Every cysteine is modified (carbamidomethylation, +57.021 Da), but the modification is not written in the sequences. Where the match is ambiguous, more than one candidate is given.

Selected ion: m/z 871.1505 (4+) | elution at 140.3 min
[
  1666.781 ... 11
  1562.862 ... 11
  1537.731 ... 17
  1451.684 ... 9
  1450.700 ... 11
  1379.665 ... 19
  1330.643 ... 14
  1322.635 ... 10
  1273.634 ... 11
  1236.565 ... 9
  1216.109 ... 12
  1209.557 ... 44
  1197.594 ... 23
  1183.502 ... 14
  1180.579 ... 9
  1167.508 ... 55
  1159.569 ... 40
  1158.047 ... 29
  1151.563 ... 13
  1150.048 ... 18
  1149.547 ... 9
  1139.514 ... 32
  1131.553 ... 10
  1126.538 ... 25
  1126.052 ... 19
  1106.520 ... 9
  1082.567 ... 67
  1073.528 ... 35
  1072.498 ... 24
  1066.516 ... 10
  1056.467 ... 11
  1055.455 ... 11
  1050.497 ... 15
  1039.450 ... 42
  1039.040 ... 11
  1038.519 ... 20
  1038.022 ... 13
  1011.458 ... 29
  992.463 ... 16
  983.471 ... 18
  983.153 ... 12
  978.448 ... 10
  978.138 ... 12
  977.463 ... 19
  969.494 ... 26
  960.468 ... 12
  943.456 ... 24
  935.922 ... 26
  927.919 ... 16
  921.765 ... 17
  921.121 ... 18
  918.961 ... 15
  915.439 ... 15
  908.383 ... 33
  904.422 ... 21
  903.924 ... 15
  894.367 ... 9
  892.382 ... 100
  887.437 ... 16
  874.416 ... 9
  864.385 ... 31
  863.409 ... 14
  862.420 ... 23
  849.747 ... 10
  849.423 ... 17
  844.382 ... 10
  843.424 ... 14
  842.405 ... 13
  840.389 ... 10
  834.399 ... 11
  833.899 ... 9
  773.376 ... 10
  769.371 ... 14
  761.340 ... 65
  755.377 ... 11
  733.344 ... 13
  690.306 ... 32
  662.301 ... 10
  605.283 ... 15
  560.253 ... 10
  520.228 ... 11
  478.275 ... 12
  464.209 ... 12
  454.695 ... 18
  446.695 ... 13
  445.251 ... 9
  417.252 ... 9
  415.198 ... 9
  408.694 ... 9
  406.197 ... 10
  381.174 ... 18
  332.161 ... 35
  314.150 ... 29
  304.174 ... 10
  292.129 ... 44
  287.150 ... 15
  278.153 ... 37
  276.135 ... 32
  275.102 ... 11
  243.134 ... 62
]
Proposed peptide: FRCPEAMFQPSFLGM(ox)ESAGIHETSYNSIMK (0.99)
Modified residues: oxidation on M15 | Theoretical neutral mass: 3480.5611 Da | Precursor mass error: +3.4 ppm | Matched intensity: 48% | Backbone bonds with an ion: 21 of 29 | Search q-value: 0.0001 | Source protein: Actin-1 (act-1, P0DM41) | Protein positions: 256-285 | Taxon: Caenorhabditis elegans | Order taken from the database: F1-R2, P4-E5, P10-F12, G14-M15, Y25-N26, S27-I28, M29-K30
Annotation: 278.153 is y2, 287.150 is b2-NH3, 304.174 is b2, 314.150 is PSF-H2O internal, 332.161 is PSF internal, 381.174 is b6 2+, 446.695 is b7 2+, 464.209 is b3, 478.275 is y4, 520.228 is b8 2+, 605.283 is y10 2+, 690.306 is b5, 733.344 is a6, 755.377 is y6, 761.340 is b6, 769.371 is y14 2+, 833.899 is y15 2+, 834.399 is y15 2+ isotope, 842.405 is y7, 864.385 is a7, 892.382 is b7, 903.924 is y17-CH4SO 2+, 904.422 is y17-CH4SO 2+ isotope, 935.922 is y17 2+, 943.456 is y8, 960.468 is y18-CH4SO 2+, 992.463 is y18 2+, 1011.458 is a8, 1039.450 is b8, 1072.498 is y9, 1139.514 is a9, 1158.047 is y21 2+, 1167.508 is b9, 1209.557 is y10, 1322.635 is y11, 1379.665 is y12, 1450.700 is y13, 1537.731 is y14, 1666.781 is y15

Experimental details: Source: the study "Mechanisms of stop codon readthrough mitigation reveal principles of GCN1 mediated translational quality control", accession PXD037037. Organisms in this study: Caenorhabditis elegans and Homo sapiens. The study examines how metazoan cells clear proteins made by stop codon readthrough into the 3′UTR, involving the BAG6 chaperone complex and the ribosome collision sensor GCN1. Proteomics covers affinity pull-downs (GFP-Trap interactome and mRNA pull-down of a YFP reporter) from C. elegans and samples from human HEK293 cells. Peptides were produced with trypsin as the protease. MS/MS on Q Exactive HF, fragmentation by HCD.